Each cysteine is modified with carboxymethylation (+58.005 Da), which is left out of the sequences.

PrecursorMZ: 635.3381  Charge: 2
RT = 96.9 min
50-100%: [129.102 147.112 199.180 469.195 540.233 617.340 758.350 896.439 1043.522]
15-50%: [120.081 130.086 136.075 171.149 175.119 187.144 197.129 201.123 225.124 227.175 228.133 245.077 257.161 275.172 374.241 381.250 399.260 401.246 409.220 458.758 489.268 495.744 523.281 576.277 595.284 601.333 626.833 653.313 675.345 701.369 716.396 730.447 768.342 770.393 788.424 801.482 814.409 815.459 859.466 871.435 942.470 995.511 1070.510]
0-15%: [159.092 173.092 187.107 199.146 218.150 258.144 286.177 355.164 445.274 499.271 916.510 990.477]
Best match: [Gln->pyro-Glu]-QLEDALKDVQK
P(correct): 99%
Next best: n/a
Modifications: cyclisation to pyroglutamate on the N-terminus
Calculated mass: 1268.6612 Da
Error: +0.3 ppm
Cleavages seen: 9 of 10
From protein: Uveal autoantigen with coiled-coil domains and ankyrin repeats (UACA, Q9BZF9)
Stretches of unproven order: Q1-L2
Explained peaks: 129.102 y1-H2O; 130.086 y1-NH3; 147.112 y1; 197.129 a2; 225.124 b2; 257.161 y2-H2O; 258.144 y2-NH3; 275.172 y2; 374.241 y3; 401.246 y7^2; 458.758 y8^2; 469.195 b4; 489.268 y4; 523.281 y9^2; 540.233 b5; 626.833 precursor-NH3^2; 653.313 b6; 730.447 y6; 801.482 y7; 896.439 b8; 916.510 y8; 995.511 b9
Probably co-isolated: LITAIYADYAR (2+, m/z 635.35): 175.119 y1; 227.175 b2; 399.260 b4; 409.220 y3; 595.284 y5; 758.350 y6; 871.435 y7; 942.470 y8; 1043.522 y9

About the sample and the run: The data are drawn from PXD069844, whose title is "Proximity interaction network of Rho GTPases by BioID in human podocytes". Sampled organism(s): Homo sapiens. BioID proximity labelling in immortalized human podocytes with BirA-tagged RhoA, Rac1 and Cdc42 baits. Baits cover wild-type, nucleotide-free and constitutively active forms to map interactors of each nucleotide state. The sample: material: immortalized podocytes, streptavidin pulldown; treatment: BioID bait Rac1; genotype: nucleotide-free mutant. Digest: trypsin. Measured on Orbitrap Fusion.